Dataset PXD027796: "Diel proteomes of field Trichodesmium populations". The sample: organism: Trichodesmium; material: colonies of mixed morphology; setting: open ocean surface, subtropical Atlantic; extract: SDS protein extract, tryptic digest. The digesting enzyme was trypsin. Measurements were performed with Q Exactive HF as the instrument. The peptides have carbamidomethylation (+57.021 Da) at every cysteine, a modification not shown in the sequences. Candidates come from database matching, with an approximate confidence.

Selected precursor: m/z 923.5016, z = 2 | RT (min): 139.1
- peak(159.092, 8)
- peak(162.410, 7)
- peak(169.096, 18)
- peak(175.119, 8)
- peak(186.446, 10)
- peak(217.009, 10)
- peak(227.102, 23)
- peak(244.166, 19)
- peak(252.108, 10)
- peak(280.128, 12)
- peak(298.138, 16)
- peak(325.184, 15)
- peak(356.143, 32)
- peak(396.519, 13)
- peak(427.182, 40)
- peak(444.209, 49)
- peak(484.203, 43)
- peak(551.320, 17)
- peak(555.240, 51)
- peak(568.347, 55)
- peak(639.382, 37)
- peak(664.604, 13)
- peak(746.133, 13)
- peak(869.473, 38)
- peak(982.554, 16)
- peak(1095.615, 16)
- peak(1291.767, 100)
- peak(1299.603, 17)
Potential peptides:
1. APEEQPVLLTEAPLNPK - firm
Modifications: none
Elemental formula: C83H136N20O27
Calculated mass: 1844.9884 Da
Share of listed intensity explained: 75%
Cleavage: one end was not made by the enzyme
Identified fragments: 1291.767 y12, 568.347 y5, 555.240 b5, 484.203 int. PEEQ, 427.182 b4, 869.473 y8, 639.382 y6, 356.143 int. PEE, 227.102 int. PE, 244.166 y2, 169.096 b2, 551.320 y5-NH3, 298.138 b3, 982.554 y9, 325.184 int. QPV, 280.128 b3-H2O